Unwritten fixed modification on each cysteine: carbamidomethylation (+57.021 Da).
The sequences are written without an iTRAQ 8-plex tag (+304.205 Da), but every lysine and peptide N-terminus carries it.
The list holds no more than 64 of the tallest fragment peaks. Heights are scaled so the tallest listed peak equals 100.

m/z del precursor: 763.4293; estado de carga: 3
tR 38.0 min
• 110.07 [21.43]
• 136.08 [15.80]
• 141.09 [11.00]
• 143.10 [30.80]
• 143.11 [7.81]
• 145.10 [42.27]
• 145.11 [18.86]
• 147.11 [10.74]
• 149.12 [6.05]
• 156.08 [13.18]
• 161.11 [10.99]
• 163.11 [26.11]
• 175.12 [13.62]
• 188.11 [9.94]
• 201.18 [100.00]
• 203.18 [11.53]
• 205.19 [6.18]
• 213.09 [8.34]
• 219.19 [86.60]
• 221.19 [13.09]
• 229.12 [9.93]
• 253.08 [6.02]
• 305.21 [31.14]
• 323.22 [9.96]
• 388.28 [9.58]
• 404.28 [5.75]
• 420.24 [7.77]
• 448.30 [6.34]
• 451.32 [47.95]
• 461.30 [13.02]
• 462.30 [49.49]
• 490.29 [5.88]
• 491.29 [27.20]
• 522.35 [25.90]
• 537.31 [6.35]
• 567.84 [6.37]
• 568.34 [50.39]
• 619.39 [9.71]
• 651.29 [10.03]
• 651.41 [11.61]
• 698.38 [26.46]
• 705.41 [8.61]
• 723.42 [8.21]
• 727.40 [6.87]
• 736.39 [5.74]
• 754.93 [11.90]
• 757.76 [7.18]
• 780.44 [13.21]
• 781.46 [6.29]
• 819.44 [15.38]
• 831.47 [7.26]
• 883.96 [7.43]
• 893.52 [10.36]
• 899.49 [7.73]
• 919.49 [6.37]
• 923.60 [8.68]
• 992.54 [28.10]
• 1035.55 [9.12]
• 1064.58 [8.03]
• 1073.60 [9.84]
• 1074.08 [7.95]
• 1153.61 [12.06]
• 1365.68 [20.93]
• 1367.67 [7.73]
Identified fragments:
* 451.32 = y1
* 462.30 = b2 2+
* 491.29 = b1
* 522.35 = y2
* 568.34 = b4 2+
* 698.38 = b6 2+
* 754.93 = b7 2+
* 757.76 = p-NH3 3+
* 780.44 = y4
* 819.44 = b8 2+
* 883.96 = b9 2+
* 893.52 = y5
* 899.49 = y10 2+
* 919.49 = b10 2+
* 923.60 = b2
* 1153.61 = y7
* 1365.68 = y9
Suggested sequence: WKPDMELEEAK
Confidence in the match: secure
PTMs: only the fixed ones
Elemental formula: C82[13C]21H166N23[15N]3O29S
Precursor mass error: +0.5 ppm
Share of listed intensity explained: 32%
Cleavages seen: 8 of 10
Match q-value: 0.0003
Source protein: Proteasome subunit beta (C7M84_022251, A0A3R7MJS2)
Taxon: Penaeus vannamei
Stretches of unproven order: P3-D4, M5-E6

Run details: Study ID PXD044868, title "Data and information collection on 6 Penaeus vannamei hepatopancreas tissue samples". The material is from Penaeus vannamei. Sample details: material: hepatopancreas; treatment: white spot syndrome virus infection; time: 12 h post infection. Peptides were produced with trypsin as the protease. Data acquired on Q Exactive HF.